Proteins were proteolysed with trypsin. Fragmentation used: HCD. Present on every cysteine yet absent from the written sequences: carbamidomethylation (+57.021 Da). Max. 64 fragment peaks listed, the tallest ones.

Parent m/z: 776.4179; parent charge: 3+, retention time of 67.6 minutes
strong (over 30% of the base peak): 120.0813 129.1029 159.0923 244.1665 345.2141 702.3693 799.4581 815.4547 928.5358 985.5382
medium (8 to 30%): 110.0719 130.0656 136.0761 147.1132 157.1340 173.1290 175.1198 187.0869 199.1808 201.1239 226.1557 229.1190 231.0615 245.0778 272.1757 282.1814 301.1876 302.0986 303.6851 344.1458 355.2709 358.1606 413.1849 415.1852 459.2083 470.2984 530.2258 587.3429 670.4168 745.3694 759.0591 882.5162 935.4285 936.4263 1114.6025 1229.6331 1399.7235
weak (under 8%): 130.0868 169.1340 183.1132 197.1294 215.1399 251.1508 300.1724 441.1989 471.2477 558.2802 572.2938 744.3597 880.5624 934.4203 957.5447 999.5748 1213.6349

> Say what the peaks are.
147.1132 -> y1 +K | 244.1665 -> y2 +P | 345.2141 -> y3 +T | 587.3429 -> y5 +EI | 702.3693 -> y6 +D | 815.4547 -> y7 +I | 928.5358 -> y8 +I | 999.5748 -> y9 +A | 1114.6025 -> y10 +D | 1229.6331 -> y11 +D | 355.2709 -> b3 +KII | 470.2984 -> b4 +D | 670.4168 -> b6 +SL | 799.4581 -> b7 +E | 985.5382 -> b8 +W | 1399.7235 -> b12 | 129.1029 -> y1-H2O | 130.0868 -> y1-NH3 | 226.1557 -> y2-H2O | 169.1340 -> b3-H2O++ | 957.5447 -> a8 | 173.1290 -> int SL-CO | 183.1132 -> int SL-H2O | 197.1294 -> int IT-H2O | 201.1239 -> int SL | 215.1399 -> int IT | 229.1190 -> int ID | 231.0615 -> int DD | 245.0778 -> int DE | 272.1757 -> int WL-CO | 300.1724 -> int WL | 302.0986 -> int DDA | 344.1458 -> int LDD | 358.1606 -> int IDE | 415.1852 -> int LDDA | 459.2083 -> int DEIT | 471.2477 -> int IIDE | 530.2258 -> int WLDD | 159.0923 -> imm. W

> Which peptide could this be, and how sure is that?
KIIDSLEWLDDAIIDEITPK (very high)

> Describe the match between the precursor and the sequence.
The m/z should be 776.4175 in theory, so the error is +0.5 ppm.